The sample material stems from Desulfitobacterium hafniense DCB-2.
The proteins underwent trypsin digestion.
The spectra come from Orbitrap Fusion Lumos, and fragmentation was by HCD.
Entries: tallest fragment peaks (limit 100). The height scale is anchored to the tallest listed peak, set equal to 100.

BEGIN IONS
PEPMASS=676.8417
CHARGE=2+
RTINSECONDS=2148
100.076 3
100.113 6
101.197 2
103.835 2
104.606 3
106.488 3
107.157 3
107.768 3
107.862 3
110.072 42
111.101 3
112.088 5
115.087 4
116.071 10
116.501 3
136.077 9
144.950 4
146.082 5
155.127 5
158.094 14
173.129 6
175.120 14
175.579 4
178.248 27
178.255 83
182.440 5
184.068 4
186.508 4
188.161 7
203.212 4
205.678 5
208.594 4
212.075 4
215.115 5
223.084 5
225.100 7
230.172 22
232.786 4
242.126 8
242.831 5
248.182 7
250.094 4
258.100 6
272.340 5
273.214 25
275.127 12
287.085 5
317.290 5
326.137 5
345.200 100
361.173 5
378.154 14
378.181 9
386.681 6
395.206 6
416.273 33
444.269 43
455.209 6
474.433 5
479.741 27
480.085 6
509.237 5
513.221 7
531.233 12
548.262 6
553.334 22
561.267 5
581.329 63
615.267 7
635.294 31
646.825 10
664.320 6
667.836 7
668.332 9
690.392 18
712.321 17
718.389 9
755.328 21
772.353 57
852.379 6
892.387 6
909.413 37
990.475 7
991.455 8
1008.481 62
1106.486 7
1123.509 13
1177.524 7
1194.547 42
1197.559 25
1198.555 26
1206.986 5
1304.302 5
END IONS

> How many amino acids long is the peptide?
The peptide is 9 residues long.

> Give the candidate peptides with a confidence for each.
  (tmt)-DVHHSH(ox)YGR | fairly high, 90%

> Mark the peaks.
110.072 [immonium H] | 112.088 [immonium R-NH3] | 136.077 [immonium Y] | 158.094 [y1-NH3+] | 175.120 [y1+] | 215.115 [y2-NH3+] | 225.100 [internal-HS] | 230.172 [tag ion] | 275.127 [internal-HH] | 345.200 [b1+] | 378.154 [internal-HSH(ox)] | 378.181 [y3-NH3+] | 386.681 [y6++] | 395.206 [y3+] | 416.273 [a2+] | 444.269 [b2+] | 455.209 [y7++] | 479.741 [b6++] | 531.233 [y4-NH3+] | 548.262 [y4+] | 553.334 [a3+] | 581.329 [b3+] | 635.294 [y5+] | 667.836 [p-H2O++] | 668.332 [p-NH3++] | 690.392 [a4+] | 718.389 [b4+] | 755.328 [y6-NH3+] | 772.353 [y6+] | 892.387 [y7-NH3+] | 909.413 [y7+] | 990.475 [y8-H2O+] | 991.455 [y8-NH3+] | 1008.481 [y8+]

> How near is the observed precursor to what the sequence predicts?
Calculation gives m/z 676.8365, hence an error of +7.7 ppm.

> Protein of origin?
DNA-directed RNA polymerase subunit beta (rpoB, B8G1V8), residues 417 to 425.